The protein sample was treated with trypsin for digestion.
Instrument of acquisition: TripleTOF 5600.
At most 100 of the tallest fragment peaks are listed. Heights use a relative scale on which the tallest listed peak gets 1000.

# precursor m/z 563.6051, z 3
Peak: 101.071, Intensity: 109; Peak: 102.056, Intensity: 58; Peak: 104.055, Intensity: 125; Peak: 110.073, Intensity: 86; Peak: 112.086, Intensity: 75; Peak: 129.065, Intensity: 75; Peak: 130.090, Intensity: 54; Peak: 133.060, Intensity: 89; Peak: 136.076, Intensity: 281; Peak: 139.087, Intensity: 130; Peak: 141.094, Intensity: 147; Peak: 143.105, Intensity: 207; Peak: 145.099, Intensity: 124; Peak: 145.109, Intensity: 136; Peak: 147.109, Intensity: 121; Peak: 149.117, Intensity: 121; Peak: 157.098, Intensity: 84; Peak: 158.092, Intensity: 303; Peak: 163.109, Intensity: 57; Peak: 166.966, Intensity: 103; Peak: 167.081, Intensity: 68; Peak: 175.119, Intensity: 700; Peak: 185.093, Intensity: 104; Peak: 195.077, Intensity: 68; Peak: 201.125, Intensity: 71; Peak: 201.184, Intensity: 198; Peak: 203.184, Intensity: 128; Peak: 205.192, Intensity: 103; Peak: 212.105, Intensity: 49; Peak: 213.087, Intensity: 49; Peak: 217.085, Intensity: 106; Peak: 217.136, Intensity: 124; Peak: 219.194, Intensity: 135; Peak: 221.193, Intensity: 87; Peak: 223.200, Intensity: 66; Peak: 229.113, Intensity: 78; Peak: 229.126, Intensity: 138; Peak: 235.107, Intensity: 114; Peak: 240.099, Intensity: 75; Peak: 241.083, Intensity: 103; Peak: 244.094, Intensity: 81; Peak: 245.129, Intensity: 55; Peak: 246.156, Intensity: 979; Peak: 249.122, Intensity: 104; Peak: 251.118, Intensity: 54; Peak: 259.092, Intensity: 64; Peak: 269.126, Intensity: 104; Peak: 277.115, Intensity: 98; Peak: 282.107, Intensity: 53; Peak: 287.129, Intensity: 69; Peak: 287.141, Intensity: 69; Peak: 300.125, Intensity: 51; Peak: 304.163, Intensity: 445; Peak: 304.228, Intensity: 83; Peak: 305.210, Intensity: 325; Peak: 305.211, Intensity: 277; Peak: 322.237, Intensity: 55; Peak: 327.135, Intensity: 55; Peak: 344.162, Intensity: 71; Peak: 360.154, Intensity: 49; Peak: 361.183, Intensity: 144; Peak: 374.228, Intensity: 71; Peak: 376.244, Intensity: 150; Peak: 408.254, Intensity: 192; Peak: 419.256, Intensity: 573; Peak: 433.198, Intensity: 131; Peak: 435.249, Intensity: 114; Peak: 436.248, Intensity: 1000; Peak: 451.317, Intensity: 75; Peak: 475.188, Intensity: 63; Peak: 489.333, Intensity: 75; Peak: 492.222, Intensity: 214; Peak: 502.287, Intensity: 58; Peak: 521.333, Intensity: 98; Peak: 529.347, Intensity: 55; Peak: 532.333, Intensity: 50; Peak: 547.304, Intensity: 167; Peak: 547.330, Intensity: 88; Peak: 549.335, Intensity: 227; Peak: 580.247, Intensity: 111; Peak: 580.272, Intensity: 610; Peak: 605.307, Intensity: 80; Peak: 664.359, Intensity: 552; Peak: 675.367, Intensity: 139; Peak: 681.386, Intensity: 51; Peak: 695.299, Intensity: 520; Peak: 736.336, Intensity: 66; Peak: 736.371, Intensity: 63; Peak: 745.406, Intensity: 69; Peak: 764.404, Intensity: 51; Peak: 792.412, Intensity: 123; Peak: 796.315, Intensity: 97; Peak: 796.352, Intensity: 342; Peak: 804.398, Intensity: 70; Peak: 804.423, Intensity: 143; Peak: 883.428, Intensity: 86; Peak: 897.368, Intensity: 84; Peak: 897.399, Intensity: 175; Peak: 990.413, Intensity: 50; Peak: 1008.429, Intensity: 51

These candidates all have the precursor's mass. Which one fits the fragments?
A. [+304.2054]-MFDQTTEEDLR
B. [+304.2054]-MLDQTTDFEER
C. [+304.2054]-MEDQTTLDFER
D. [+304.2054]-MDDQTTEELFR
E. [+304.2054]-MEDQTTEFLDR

The answer is [+304.2054]-MLDQTTDFEER, option B. Count of matched b and y ions: 2 for A, 11 for B, 3 for C, 2 for D and 2 for E.

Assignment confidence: 0.99
Assigned peaks:
Imm-Q: 101.071
Imm-E: 102.056
Imm-M: 104.055
Imm-R-NH3: 112.086
y(1)-NH3: 158.092
y(1): 175.119
y(2)-NH3: 287.129
y(2): 304.163
whole tag: 305.211
a(1): 408.254
y(3): 433.198
b(1): 436.248
a(2): 521.333
b(2): 549.335
y(4): 580.272
b(3): 664.359
y(5): 695.299
b(4): 792.412
y(6): 796.352
y(7): 897.399
y(8)-NH3: 1008.429